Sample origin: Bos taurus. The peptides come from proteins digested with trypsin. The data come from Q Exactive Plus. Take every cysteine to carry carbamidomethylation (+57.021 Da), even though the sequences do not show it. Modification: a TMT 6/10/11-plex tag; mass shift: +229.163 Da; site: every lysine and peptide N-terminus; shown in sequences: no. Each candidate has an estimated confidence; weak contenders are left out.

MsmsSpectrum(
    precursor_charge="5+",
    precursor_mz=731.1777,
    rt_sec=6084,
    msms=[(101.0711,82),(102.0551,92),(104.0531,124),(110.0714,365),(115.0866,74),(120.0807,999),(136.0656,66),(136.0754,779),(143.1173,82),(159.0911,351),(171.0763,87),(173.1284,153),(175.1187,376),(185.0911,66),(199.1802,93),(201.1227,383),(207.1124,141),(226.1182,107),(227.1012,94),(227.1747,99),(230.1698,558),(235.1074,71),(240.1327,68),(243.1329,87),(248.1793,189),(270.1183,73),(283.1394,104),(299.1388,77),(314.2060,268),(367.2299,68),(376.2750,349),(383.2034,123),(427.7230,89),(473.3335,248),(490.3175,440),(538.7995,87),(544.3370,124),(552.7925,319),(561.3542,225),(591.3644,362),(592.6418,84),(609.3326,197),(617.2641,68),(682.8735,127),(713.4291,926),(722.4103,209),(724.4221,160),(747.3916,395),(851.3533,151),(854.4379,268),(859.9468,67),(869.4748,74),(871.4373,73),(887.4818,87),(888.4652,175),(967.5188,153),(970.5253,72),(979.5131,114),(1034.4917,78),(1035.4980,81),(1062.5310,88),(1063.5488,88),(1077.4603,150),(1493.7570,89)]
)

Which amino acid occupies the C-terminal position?
Lysine (K).

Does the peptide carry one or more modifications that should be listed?
Modifications to report: none.

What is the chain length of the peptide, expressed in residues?
Peptide length = 27 residues.

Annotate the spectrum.
101.0711 [imm(Q)], 102.0551 [imm(E)], 104.0531 [imm(M)], 110.0714 [imm(H)], 120.0807 [imm(F)], 173.1284 [internal IS-CO], 201.1227 [internal IS], 207.1124 [internal SF-CO], 226.1182 [internal PQ], 227.1012 [internal EP], 230.1698 [cleaved tag], 235.1074 [internal SF], 243.1329 [internal LE], 283.1394 [internal PQG], 367.2299 [b1], 376.2750 [y1], 427.7230 [b5^2], 490.3175 [y2], 552.7925 [b7^2], 591.3644 [y3], 592.6418 [b13^3], 609.3326 [b8^2], 682.8735 [b9^2], 722.4103 [y4], 747.3916 [b10^2], 854.4379 [b5], 859.9468 [b12^2], 869.4748 [y5], 888.4652 [b13^2], 967.5188 [b6], 970.5253 [y6], 979.5131 [b15-H2O^2], 1493.7570 [b10]

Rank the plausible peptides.
HLQMDIHIFEPQGISFLETESTFMTNK
Probability correct: 0.99

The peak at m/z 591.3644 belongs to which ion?
The peak at m/z 591.3644 is the ion y3, which here means the last 3 residues (TNK), charge 1+.

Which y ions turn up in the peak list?
y1, y2, y3, y4, y5 and y6.

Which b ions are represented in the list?
b1, b5, b6, b7, b8, b9, b10, b12 and b13.

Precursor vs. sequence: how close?
By calculation the m/z is 731.1777, which means an error of +0.1 ppm.